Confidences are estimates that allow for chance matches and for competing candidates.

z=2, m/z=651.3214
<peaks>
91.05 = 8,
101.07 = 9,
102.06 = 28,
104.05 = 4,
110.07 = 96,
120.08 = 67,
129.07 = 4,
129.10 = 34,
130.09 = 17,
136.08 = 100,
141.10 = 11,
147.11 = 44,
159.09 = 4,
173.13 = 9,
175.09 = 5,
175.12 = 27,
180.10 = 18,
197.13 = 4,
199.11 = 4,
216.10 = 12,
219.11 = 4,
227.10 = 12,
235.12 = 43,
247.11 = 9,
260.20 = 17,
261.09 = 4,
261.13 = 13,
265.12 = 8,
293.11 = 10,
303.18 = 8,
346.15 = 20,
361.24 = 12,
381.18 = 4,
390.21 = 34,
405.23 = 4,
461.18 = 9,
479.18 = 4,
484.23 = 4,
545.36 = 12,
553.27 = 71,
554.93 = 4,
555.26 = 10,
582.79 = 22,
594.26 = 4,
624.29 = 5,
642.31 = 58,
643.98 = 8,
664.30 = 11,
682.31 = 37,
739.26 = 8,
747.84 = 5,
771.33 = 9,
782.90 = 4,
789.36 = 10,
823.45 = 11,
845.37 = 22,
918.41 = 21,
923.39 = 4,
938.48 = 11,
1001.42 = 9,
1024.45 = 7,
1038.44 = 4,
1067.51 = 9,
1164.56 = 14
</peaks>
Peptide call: HPEN[+0.9840]YDLATLK (prob. 0.99)
Chemical formula: C58H88N14O20
Matched intensity: 54%
Backbone bonds with an ion: 8 of 10
Measured neutral mass: 1300.628 Da
Identified fragments: 136.08 [imm Y], 110.07 [imm H], 642.31 [parent-H2O++], 147.11 [y1], 235.12 [b2], 129.10 [y1-H2O], 102.06 [imm E], 582.79 [y10++], 346.15 [b3-H2O], 260.20 [y2], 130.09 [y1-NH3], 1164.56 [y10], 545.36 [y5], 227.10 [int(PE)], 361.24 [y3], 938.48 [y8], 823.45 [y7], 1067.51 [y9], 461.18 [b4-H2O], 739.26 [b6-H2O], 1024.45 [b9-H2O], 199.11 [int(PE-CO)], 923.39 [b8-H2O], 479.18 [b4]

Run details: organism=Homo sapiens. Sample conditions: strain: K562; treatment: none (nuclear proteome); extract: nuclear extract, FASP digest; method: label-free, SAX fractionation; fraction: SAX pH 5. How were the ions fragmented? By HCD.